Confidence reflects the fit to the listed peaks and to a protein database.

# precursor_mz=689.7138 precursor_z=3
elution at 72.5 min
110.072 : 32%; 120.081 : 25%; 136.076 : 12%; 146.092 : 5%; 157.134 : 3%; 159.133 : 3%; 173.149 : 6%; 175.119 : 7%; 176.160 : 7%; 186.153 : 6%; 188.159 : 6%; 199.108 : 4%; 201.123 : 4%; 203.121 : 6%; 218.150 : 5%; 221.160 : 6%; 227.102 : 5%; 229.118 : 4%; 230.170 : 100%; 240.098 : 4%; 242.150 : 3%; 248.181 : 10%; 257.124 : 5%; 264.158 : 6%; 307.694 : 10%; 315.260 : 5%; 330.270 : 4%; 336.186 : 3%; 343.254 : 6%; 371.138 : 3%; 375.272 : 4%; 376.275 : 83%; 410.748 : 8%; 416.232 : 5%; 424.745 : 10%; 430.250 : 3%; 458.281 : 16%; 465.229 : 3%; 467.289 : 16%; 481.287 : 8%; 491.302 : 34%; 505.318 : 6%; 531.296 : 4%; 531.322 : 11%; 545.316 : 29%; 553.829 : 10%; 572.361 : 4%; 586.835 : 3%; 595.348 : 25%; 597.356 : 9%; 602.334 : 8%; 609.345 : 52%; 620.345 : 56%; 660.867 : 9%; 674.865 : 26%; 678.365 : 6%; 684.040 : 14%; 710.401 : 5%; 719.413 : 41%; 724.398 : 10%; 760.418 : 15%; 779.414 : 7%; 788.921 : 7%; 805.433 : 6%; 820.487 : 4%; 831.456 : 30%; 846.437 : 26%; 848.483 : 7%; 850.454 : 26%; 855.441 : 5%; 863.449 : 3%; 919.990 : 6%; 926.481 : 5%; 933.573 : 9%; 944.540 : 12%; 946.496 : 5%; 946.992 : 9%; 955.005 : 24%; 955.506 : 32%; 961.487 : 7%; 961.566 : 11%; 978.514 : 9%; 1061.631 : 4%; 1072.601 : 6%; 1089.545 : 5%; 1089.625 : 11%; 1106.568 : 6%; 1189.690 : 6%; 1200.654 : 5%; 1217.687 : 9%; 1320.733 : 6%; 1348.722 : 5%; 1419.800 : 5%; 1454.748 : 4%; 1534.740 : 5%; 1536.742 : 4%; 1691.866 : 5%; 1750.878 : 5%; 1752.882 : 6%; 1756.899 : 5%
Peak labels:
136.076 → immonium Y
201.123 → int(VE-CO)
229.118 → int(VE)
230.170 → whole tag
242.150 → int(IQ)
257.124 → int(QQ)
307.694 → b3++
315.260 → a1
343.254 → b1
376.275 → y1
416.232 → b5-NH3++
424.745 → b5++
458.281 → b2
481.287 → b6++
491.302 → y2
545.316 → b7++
597.356 → b3-NH3
602.334 → y3-H2O
609.345 → b8++
620.345 → y3
674.865 → b9++
684.040 → precursor-NH3+++
719.413 → y4
724.398 → b10++
760.418 → b4-NH3
788.921 → b11++
805.433 → y11++
820.487 → a5
831.456 → b5-NH3
846.437 → b12++
848.483 → b5
850.454 → y5
933.573 → a6
944.540 → b6-NH3
961.487 → y6-NH3
961.566 → b6
978.514 → y6
1061.631 → a7
1072.601 → b7-NH3
1089.545 → y7-NH3
1089.625 → b7
1106.568 → y7
1189.690 → a8
1200.654 → b8-NH3
1217.687 → b8
1320.733 → a9
1348.722 → b9
1691.866 → b12
First choice: (tmt)-LDRYAIQQMVEDK(tmt) (99%)
Modifications: a TMT 6/10/11-plex tag on the N-terminus and a TMT 6/10/11-plex tag on K13
Molecular formula: C85[13C]8H153N21[15N]2O27S
Cleavages seen: 11 of 12
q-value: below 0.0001
Organism: Equus caballus
Measured neutral mass: 2066.120 Da
Order taken from the database: Y4-A5

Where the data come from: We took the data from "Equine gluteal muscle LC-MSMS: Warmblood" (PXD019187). Organism(s): Equus caballus. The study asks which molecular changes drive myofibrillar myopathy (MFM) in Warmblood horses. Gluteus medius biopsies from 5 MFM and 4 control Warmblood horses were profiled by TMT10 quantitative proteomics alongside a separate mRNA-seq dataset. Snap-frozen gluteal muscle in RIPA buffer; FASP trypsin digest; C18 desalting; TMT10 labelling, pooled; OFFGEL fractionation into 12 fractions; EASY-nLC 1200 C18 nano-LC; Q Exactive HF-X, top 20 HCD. Recorded for this sample: strain: Warmblood; material: gluteus medius muscle; mixed groups: myofibrillar myopathy and control horses in one TMT10 set; extract: RIPA buffer protein extract, tryptic peptides. The proteins were cleaved with trypsin.